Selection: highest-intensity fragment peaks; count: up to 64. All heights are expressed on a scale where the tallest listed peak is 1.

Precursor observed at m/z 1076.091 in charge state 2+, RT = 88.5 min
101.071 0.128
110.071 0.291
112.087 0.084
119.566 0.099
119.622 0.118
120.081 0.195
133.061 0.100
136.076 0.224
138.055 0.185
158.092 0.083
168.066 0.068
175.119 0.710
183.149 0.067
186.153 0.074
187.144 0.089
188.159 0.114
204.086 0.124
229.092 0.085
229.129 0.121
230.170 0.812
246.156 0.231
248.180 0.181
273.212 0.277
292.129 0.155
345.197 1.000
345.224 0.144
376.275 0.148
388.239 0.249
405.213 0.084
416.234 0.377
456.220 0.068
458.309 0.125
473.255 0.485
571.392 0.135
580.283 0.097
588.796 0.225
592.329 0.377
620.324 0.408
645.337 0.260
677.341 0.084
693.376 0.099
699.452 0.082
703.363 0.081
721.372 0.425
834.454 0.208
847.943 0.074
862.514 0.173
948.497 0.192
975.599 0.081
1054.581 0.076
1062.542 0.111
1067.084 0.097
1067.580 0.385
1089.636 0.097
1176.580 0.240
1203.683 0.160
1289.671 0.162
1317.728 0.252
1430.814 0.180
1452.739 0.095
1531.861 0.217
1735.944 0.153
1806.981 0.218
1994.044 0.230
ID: [+229.1629]-DAGFTLNNNIYQLLVAR - secure, 99%
PTMs: a TMT 6/10/11-plex tag on the N-terminus | Elemental formula: C94[13C]4H156N25[15N]O28 | Calculated monoisotopic mass: 2150.1687 Da | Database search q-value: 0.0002 | From protein: calpain-2 (CAPN11, I3JJX0) | Organism: Oreochromis niloticus
Identified fragments:
mz,ion
101.071,Imm-Q
112.087,Imm-R-NH3
120.081,Imm-F
136.076,Imm-Y
158.092,y1-NH3+
175.119,y1+
229.092,internal NN
229.129,y2-NH3+
230.170,tag ion
246.156,y2+
292.129,internal YQ
345.197,b1+
345.224,y3+
388.239,a2+
405.213,internal IYQ
416.234,b2+
456.220,internal LNNN
458.309,y4+
473.255,b3+
571.392,y5+
592.329,a4+
620.324,b4+
693.376,a5+
699.452,y6+
703.363,b5-H2O+
721.372,b5+
834.454,b6+
862.514,y7+
948.497,b7+
975.599,y8+
1062.542,b8+
1067.084,prec-H2O++
1067.580,prec-NH3++
1089.636,y9+
1176.580,b9+
1203.683,y10+
1289.671,b10+
1317.728,y11+
1430.814,y12+
1452.739,b11+
1531.861,y13+
1735.944,y15+

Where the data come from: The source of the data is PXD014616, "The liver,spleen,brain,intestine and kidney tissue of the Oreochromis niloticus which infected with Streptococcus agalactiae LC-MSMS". In terms of species, the sample is from Oreochromis niloticus niloticus. Sample details: fraction: 10. The peptides come from proteins digested with trypsin. Data were collected with HCD fragmentation on Q Exactive.